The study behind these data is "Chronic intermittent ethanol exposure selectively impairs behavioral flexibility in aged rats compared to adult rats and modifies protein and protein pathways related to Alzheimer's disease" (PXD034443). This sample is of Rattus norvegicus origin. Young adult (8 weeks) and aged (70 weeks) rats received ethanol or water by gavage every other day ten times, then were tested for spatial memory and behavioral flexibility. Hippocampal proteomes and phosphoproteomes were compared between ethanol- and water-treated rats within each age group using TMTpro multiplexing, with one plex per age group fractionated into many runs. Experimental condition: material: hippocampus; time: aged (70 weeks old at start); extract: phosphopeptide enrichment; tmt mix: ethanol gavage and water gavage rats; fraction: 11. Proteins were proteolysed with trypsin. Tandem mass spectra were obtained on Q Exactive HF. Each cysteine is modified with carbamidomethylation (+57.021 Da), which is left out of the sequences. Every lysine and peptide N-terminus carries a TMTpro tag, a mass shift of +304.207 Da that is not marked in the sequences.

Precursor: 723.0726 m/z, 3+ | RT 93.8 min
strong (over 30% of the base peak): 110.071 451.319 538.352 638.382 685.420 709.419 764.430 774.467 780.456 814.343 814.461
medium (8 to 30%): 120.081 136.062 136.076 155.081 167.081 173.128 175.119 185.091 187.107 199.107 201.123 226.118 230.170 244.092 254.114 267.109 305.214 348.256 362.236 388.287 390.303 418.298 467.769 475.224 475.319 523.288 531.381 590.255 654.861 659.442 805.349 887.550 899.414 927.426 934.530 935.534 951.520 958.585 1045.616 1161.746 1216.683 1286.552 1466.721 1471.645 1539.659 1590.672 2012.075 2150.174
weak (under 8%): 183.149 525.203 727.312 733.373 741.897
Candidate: ILQDIASGNHEFSK
Confidence: firm
Mods: only the fixed ones | Monoisotopic mass: 2166.1930 Da | Precursor error: +1.4 ppm | Intensity explained: 40% | Bonds covered: 12 of 13 | Protein: NADH-ubiquinone oxidoreductase 75 kDa subunit, mitochondrial (Ndufs1, Q66HF1) | Protein's organism: Rattus norvegicus | Neutral mass: 2166.196 Da | Order not shown by the fragments: G8-N9
Labelled peaks: imm(H) (110.07) | y3 (685.42) | b4 (774.47) | y2 (538.35) | y1 (451.32) | y4 (814.46) | b9 (1216.68) | b1 (418.30) | b2 (531.38) | y5 (951.52) | b6 (958.59) | a1 (390.30) | whole tag (305.21) | imm(F) (120.08) | b5 (887.55) | b7 (1045.62) | b3 (659.44) | b11 2+ (741.90)